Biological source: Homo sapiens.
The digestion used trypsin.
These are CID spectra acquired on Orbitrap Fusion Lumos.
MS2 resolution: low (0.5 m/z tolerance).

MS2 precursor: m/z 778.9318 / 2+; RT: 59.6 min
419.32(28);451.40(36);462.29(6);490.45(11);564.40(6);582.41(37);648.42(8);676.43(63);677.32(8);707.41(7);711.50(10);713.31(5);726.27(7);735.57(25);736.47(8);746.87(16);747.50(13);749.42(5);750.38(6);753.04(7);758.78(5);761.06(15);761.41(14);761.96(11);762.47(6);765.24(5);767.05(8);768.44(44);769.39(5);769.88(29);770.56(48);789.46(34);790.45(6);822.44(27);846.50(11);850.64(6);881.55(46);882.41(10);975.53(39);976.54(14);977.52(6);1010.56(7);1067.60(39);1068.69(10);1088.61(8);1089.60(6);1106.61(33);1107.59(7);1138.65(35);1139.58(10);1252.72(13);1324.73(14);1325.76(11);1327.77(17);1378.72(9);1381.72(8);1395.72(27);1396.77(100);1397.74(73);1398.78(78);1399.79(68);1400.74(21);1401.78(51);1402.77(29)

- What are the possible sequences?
  [+304.2071]-NAGEIGEMK[+304.2071], 0.99

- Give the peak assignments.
  b1 419.32 | y1 451.40 | a2 462.29 | b2 490.45 | y2-H2O 564.40 | y2 582.41 | a4 648.42 | b4 676.43 | b4 M+1 677.32 | y3 711.50 | y4-H2O 750.38 | y4 768.44 | y4 M+1 769.39 | parent-H2O++ 769.88 | b5 789.46 | b5 M+1 790.45 | b6 846.50 | y5 881.55 | y5 M+1 882.41 | b7 975.53 | b7 M+1 976.54 | y6 1010.56 | y7 1067.60 | y7 M+1 1068.69 | b8-H2O 1088.61 | b8 1106.61 | b8 M+1 1107.59 | y8 1138.65 | y8 M+1 1139.58

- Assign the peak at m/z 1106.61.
  The signal at m/z 1106.61 corresponds to b8, namely the first 8 residues (NAGEIGEM), charge 1+.

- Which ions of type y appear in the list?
  y1, y2, y3, y4, y5, y6, y7 and y8.